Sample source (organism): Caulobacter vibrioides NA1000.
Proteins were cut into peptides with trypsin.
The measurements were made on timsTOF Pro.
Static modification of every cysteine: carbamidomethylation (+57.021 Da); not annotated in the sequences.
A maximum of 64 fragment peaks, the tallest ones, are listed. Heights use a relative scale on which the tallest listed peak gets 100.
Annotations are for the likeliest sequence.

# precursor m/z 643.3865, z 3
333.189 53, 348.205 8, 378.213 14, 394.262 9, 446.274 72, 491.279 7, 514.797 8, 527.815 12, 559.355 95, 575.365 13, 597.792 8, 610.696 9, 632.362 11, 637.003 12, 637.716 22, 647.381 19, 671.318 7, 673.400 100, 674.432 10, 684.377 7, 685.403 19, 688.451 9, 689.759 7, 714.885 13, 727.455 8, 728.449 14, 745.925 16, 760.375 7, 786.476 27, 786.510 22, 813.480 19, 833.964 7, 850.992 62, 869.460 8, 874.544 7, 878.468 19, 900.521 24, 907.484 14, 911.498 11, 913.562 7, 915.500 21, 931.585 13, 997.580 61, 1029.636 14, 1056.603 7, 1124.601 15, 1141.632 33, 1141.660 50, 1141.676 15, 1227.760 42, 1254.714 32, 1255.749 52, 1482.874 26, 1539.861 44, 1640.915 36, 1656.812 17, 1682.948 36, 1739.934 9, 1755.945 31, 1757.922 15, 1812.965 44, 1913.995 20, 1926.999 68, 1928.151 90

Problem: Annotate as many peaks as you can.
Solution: 333.19 (y3); 348.21 (internal PIH); 394.26 (b7²⁺); 446.27 (y4); 559.36 (y5); 575.37 (b5); 637.72 (parent-NH3³⁺); 647.38 (internal PIHVLS); 673.40 (y6); 674.43 (b6); 685.40 (b13²⁺); 745.93 (y14²⁺); 786.48 (y7); 850.99 (y16²⁺); 874.54 (b8); 900.52 (y8); 913.56 (b9-H2O); 997.58 (y9); 1124.60 (y11-NH3); 1141.63 (y11); 1227.76 (a12); 1254.71 (y12); 1255.75 (b12); 1482.87 (b14); 1682.95 (y16-H2O); 1928.15 (parent)

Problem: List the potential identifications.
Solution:
1) VKPIHVLSGPNLNLLGTR, probability 0.99

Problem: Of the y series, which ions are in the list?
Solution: y3, y4, y5, y6, y7, y8, y9, y11, y12, y14 and y16.

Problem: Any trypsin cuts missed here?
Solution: No, none.

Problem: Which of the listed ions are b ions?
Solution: b5, b6, b7, b8, b12, b13 and b14.